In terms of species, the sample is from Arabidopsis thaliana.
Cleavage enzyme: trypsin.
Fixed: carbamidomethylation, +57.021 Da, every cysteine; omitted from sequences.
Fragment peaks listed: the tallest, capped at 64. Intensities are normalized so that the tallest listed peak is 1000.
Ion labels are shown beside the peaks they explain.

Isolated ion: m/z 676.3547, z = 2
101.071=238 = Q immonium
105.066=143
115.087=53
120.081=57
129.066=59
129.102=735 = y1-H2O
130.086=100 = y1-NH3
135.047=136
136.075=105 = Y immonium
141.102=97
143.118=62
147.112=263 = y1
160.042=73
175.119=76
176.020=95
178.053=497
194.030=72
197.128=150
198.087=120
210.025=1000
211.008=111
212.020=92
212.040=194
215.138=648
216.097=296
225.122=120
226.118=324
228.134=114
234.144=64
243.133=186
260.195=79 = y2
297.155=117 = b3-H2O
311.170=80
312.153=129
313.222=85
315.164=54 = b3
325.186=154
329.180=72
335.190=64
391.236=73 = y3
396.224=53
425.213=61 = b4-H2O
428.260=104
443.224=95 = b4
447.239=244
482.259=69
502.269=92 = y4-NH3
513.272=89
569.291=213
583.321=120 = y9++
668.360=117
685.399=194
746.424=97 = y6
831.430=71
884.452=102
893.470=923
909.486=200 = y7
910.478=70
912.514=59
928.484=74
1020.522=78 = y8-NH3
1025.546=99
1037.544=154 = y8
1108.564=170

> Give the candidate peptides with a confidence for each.
ADKQYNLQMLK
Match probability: 0.99

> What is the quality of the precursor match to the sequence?
Theoretical m/z 676.3556; mass error -1.3 ppm.

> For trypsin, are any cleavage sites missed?
Missed cleavage count: 1; located after K3.

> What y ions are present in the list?
y1, y2, y3, y6, y7, y8 and y9.

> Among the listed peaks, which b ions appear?
b3 and b4.